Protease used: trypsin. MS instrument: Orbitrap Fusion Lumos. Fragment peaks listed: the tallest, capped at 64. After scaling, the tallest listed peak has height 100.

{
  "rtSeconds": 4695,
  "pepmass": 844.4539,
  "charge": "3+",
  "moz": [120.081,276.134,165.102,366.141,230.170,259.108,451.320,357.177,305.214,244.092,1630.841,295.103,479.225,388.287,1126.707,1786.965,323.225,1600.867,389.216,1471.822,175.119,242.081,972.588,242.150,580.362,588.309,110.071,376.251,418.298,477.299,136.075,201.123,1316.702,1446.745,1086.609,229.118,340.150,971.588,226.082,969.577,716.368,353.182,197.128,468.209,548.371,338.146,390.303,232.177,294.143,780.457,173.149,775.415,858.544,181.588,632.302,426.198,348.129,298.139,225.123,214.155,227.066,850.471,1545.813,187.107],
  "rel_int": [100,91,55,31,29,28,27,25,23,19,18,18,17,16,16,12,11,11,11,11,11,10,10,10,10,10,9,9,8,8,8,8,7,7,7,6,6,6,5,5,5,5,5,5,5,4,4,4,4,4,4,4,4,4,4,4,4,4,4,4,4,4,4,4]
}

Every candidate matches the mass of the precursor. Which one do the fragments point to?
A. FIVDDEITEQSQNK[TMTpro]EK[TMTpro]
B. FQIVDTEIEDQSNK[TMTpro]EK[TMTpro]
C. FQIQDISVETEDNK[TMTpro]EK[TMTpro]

Answer: C (FQIQDISVETEDNK[TMTpro]EK[TMTpro]). How many b and y ions match? 4 for A, 5 for B and 10 for C.

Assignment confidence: 0.99
Peak annotations: 120.081 imm F; 259.108 b2-NH3; 276.134 b2; 305.214 whole tag; 357.177 int IQD; 389.216 b3; 451.320 y1; 580.362 y2; 632.302 b5; 850.471 y9++; 1126.707 y4; 1471.822 y7; 1600.867 y8; 1786.965 y10